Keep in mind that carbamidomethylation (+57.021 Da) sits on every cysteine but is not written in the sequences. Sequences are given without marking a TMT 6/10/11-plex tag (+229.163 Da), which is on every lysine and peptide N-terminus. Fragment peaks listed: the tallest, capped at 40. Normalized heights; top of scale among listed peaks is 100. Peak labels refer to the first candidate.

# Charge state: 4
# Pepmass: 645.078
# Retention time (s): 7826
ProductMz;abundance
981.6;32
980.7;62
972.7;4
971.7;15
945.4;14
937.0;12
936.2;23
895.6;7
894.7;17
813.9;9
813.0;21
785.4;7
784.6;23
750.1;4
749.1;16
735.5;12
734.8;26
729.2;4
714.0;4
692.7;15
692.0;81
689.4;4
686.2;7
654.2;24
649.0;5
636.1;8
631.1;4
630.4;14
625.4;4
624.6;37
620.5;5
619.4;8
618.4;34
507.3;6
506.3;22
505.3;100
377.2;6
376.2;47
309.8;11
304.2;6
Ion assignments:
376.2	y(1)
505.3	y(2)
618.4	y(3)
309.8	y(3)²⁺
689.4	y(4)
749.1	b(10)²⁺
813.0	b(12)²⁺
894.7	b(13)²⁺
945.4	b(14)²⁺
980.7	b(15)²⁺
936.2	b(14)-H2O²⁺
971.7	b(15)-H2O²⁺
784.6	b(11)²⁺ or y(12)²⁺
377.2	y(1) isotope
506.3	y(2) isotope
619.4	y(3) isotope
Rank 1: MQQYTEHFMAAGYTAIEK 0.99
Modifications: only the fixed ones
Explained intensity: 56%
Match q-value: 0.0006
Species: Homo sapiens

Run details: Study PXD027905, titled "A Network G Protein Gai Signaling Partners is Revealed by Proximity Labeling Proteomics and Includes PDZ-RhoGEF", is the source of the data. Organism of origin: Homo sapiens. The protease here was trypsin. For these measurements the instrument was Orbitrap Fusion and fragmentation was done by CID. Low-resolution MS/MS; allow 0.5 m/z on fragment masses.